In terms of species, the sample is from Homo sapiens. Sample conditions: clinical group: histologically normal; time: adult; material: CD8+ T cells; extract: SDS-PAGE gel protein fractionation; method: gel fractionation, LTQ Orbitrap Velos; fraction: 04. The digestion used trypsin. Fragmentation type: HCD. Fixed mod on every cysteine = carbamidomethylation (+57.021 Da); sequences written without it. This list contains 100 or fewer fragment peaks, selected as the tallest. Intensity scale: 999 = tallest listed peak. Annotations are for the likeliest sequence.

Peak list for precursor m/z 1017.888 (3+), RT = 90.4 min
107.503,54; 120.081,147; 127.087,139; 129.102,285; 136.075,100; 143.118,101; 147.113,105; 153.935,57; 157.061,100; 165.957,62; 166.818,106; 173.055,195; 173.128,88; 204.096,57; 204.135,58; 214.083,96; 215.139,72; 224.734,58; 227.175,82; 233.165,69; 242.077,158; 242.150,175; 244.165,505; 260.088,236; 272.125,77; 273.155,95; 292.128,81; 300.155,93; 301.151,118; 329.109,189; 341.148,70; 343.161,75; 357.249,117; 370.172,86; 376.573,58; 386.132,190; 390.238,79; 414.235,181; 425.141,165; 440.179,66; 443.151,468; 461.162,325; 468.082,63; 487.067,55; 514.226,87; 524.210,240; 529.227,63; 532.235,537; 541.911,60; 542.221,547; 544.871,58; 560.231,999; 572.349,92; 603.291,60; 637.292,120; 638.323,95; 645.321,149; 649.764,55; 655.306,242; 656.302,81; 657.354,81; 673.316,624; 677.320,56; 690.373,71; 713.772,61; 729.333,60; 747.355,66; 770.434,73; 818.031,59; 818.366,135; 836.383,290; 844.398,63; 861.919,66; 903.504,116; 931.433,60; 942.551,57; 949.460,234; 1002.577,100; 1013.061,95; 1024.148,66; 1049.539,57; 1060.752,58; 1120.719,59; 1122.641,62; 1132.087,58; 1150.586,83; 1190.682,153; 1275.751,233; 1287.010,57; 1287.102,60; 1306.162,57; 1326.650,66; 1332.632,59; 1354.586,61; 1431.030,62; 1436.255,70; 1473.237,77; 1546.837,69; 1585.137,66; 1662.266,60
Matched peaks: [(147.113, "y1 +K"), (244.165, "y2 +P"), (357.249, "y3 +L"), (657.354, "y6 +GNE"), (770.434, "y7 +L"), (1275.751, "y11"), (173.055, "b2 +DG"), (260.088, "b3 +S"), (461.162, "b6 +SGG"), (560.231, "b7 +V"), (673.316, "b8 +I"), (836.383, "b9 +Y"), (949.460, "b10 +L"), (129.102, "y1-H2O"), (242.077, "b3-H2O"), (329.109, "b4-H2O"), (386.132, "b5-H2O"), (443.151, "b6-H2O"), (542.221, "b7-H2O"), (655.306, "b8-H2O"), (818.366, "b9-H2O"), (532.235, "a7"), (645.321, "a8"), (215.139, "TI internal"), (227.175, "IL internal"), (272.125, "GVD internal"), (301.151, "SGGV internal"), (343.161, "AGVD internal"), (390.238, "IYL internal"), (136.075, "imm. Y")]
Top candidate: DGSSGGVIYLVTITAAGVDHRVILGNELPK
Match confidence: high, 90%
Modified residues: none
Monoisotopic mass: 3050.6400 Da
Explained intensity: 57%
Bonds covered: 13 of 29
From protein: Proteasome subunit beta type-9 (PSMB9, P28065)
Protein positions: 186-215
Protein's organism: Homo sapiens